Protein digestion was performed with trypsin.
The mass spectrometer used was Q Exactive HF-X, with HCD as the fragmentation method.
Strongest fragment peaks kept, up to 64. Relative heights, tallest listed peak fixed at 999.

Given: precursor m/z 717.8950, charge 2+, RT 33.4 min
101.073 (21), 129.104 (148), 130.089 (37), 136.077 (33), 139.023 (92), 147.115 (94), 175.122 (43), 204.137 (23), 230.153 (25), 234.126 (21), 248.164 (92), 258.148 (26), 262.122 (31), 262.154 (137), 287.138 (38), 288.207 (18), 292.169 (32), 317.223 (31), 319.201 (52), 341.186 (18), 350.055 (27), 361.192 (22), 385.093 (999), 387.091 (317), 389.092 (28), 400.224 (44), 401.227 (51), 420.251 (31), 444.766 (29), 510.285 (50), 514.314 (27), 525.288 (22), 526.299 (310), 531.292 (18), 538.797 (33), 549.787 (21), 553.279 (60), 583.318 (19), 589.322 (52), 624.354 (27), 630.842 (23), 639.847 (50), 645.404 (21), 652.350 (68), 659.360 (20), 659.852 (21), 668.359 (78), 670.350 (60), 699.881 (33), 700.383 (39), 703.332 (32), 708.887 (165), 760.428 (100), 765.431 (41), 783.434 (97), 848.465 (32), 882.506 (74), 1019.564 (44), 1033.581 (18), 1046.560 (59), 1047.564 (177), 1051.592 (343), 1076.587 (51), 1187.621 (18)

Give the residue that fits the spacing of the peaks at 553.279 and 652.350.
The separation is 99.071, consistent with valine (V) at residue mass 99.068.

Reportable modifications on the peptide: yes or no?
None to report.

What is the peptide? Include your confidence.
VGTTGHVLSYTATK, probability 99%

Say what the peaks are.
y1 (147.115), y2 (248.164), y3 (319.201), y4 (420.251), y5 (583.318), y6 (670.350), y7 (783.434), y8 (882.506), y9 (1019.564), y9++ (510.285), y10 (1076.587), y10++ (538.797), y11++ (589.322), y12++ (639.847), y13++ (668.359), b3 (258.148), b6 (553.279), b7 (652.350), b8 (765.431), b12 (1187.621), y1-NH3 (130.089), y12-H2O++ (630.842), b4-H2O (341.186), b11-H2O++ (549.787), a2 (129.104), a3 (230.153), a6 (525.288), a7 (624.354), p-H2O++ (708.887), imm. Y (136.077)

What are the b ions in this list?
b3, b6, b7, b8 and b12.

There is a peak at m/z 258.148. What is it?
The peak at m/z 258.148 is the ion b3, which here means the first 3 residues (VGT), charge 1+.

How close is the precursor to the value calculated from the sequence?
That is an error of +16.7 ppm, since the calculated m/z is 717.8830.

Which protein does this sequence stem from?
SAM-dependent methyltransferase (KII88_04500, A0AB35FYV5, Leuconostoc gelidum), residues 41 to 54; number of other genes with the same peptide: 1.